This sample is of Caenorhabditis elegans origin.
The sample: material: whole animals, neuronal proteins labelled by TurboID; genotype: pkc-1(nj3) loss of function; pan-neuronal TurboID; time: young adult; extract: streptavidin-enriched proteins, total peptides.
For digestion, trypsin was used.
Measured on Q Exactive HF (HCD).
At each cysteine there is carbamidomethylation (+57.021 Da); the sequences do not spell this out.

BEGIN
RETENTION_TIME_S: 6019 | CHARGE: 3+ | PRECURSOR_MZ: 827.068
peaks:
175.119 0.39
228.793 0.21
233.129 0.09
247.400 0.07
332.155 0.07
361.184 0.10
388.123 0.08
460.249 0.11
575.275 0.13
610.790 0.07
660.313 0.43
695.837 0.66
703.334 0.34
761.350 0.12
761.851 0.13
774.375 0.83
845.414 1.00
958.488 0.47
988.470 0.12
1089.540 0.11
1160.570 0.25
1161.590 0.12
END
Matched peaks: y1 = 175.119, y3 = 361.184, y4 = 460.249, y5 = 575.275, b12++ = 660.313, b13++ = 695.837, y6 = 703.334, b14++ = 761.350, b14++ M+1 = 761.851, y7 = 774.375, y8 = 845.414, y9 = 958.488, b9 = 988.470, y10 = 1089.540, y11 = 1160.570
Possible sequences:
* VKADRDESSPYAAMLAAQDVADR, 0.99
Modifications: none
Chemical formula: C103H167N31O38S
Calculated monoisotopic mass: 2478.1809 Da
Bonds covered: 11 of 22
Protein match: Small ribosomal subunit protein uS11 (rps-14, P48150)
Residues: 63-85
Measured neutral mass: 2478.182 Da
Order not shown by the fragments: V1-S9, P10-A12, A21-D22